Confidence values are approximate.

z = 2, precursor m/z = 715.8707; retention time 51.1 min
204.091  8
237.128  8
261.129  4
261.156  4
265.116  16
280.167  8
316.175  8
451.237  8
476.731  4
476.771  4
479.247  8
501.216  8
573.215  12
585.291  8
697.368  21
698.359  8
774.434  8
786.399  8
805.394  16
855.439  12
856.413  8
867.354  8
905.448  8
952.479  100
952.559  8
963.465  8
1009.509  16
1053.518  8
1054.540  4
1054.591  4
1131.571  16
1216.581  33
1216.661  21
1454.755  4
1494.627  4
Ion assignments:
697.368 → y5
855.439 → y7
952.479 → y8
1053.518 → y9
1216.581 → y10
479.247 → b4
265.116 → internal-YT
Possible sequences:
- TIYTPASPVYYR (0.90)
Matched intensity: 46%
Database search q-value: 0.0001
Order taken from the database: T1-I2, A6-S7, P8-R12

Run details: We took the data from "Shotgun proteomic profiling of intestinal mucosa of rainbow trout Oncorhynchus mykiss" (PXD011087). The biological material was derived from Oncorhynchus mykiss. Sample details: material: posterior intestinal mucosa; treatment: Yersinia ruckeri biotype 1 (CSF007-82) bath exposure; time: 3 days post exposure; extract: FASP tryptic digest. Enzyme: trypsin. Data acquired on TripleTOF 5600.